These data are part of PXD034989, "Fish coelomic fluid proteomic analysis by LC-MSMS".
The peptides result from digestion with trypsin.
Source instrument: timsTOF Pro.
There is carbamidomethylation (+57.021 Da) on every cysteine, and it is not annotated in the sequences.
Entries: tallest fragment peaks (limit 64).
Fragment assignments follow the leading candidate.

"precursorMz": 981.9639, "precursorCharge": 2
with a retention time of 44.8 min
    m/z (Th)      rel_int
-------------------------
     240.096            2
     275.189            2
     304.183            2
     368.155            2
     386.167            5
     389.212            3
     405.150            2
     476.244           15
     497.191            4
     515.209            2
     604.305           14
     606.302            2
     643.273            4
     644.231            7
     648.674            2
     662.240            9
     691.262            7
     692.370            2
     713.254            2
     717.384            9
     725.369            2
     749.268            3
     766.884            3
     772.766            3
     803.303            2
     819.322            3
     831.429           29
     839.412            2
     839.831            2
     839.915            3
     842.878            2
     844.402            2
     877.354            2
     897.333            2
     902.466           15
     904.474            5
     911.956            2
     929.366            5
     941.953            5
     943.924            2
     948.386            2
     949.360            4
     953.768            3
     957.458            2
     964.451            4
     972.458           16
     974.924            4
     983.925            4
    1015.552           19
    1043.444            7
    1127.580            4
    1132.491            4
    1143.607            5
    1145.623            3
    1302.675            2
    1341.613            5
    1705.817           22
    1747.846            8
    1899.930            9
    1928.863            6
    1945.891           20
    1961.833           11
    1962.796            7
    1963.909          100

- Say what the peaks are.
  389.212 → y3 +DVR
476.244 → y4 +S
604.305 → y5 +Q
717.384 → y6 +L
831.429 → y7 +N
902.466 → y8 +A
1015.552 → y9 +L
1143.607 → y10 +Q
1705.817 → y15
386.167 → b3 +EQQ
515.209 → b4 +E
662.240 → b5 +M(+15.99)
749.268 → b6 +S
948.386 → b8 +AQ
1132.491 → b10 +LA
844.402 → y15-H2O++
240.096 → b2-H2O
368.155 → b3-H2O
497.191 → b4-H2O
644.231 → b5-H2O
1043.444 → b9-H2O
1341.613 → b12-H2O

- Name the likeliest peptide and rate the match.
  * EQQEM(+15.99)SAQLANLQSDVR - 99%

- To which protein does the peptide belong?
  Amyloid-beta A4 protein (appa, A0A6P6NMJ7, Carassius auratus), residues 558 to 574 (other genes whose proteins hold it: 4).

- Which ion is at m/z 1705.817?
  The annotation at m/z 1705.817 is y15, which stands for the last 15 residues (QEMSAQLANLQSDVR), charge 1+.

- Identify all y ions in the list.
  y3, y4, y5, y6, y7, y8, y9, y10 and y15.

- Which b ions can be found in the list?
  b3, b4, b5, b6, b8 and b10.